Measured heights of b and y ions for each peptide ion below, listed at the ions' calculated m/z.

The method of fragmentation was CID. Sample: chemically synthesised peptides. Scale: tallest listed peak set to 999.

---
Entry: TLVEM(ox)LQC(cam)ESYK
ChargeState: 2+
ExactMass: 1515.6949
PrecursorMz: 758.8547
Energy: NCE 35
mz_values: [651.789, 686.281, 1203.502, 814.340, 1074.459, 927.424, 1302.570, 397.208, 526.251, 831.428, 1120.501, 602.255, 703.370, 1207.533, 991.459, 590.285, 314.207, 310.176, 1370.597, 537.733, 443.250, 708.331, 215.139, 464.216, 1415.655, 407.674]
intensity_values: [999, 725, 700, 615, 490, 460, 349, 271, 237, 225, 214, 211, 205, 119, 109, 98, 97, 95, 89, 78, 62, 44, 23, 7, 3, 3]
label: ["y10²⁺", "y5", "y9", "y6", "y8", "y7", "y10", "y3", "y4", "b7", "b9", "y9²⁺", "b6", "b10", "b8", "b5", "b3", "y2", "b11", "y8²⁺", "b4", "y11²⁺", "b2", "y7²⁺", "y11", "y6²⁺"]

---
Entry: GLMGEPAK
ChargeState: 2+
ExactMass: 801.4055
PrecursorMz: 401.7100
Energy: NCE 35
mz_values: [632.307, 501.267, 316.657, 171.113, 302.153, 373.199, 315.203, 488.217, 656.307, 444.245, 147.113, 251.137, 359.175, 585.270, 218.150]
intensity_values: [999, 472, 307, 270, 209, 81, 63, 41, 32, 28, 22, 17, 17, 10, 4]
label: ["y6", "y5", "y6²⁺", "b2", "b3", "y7²⁺", "y3", "b5", "b7", "y4", "y1", "y5²⁺", "b4", "b6", "y2"]

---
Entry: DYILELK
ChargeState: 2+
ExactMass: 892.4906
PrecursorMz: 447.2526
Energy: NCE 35
mz_values: [615.408, 502.324, 279.098, 392.182, 389.239, 260.197, 505.266, 634.308, 747.392, 147.113, 308.207, 778.471]
intensity_values: [999, 536, 485, 258, 107, 56, 47, 42, 27, 11, 8, 2]
label: ["y5", "y4", "b2", "b3", "y3", "y2", "b4", "b5", "b6", "y1", "y5²⁺", "y6"]

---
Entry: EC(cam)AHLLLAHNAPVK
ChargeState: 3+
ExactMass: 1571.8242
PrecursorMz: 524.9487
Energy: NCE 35
mz_values: [606.864, 713.867, 481.793, 642.383, 333.190, 665.373, 425.251, 538.335, 368.709, 736.410, 615.806, 343.234, 580.287, 722.398, 498.177, 290.081, 528.314, 724.345, 908.466, 414.271, 664.332, 849.494, 611.261, 837.429, 419.218, 246.181, 361.118, 962.578, 362.676, 306.134, 523.266, 147.113, 1230.605, 1212.721]
intensity_values: [999, 794, 730, 643, 548, 492, 311, 237, 221, 179, 170, 151, 148, 108, 98, 92, 89, 82, 69, 66, 62, 61, 57, 53, 34, 23, 23, 20, 17, 15, 13, 7, 5, 4]
label: ["y11²⁺", "b13²⁺", "y9²⁺", "y12²⁺", "y6²⁺", "y6", "y8²⁺", "y10²⁺", "y7²⁺", "y7", "b11²⁺", "y3", "b10²⁺", "y13²⁺", "b4", "b2", "y5", "b6", "b8", "y4", "b12²⁺", "y8", "b5", "b7", "b7²⁺", "y2", "b3", "y9", "b6²⁺", "b5²⁺", "b9²⁺", "y1", "b11", "y11"]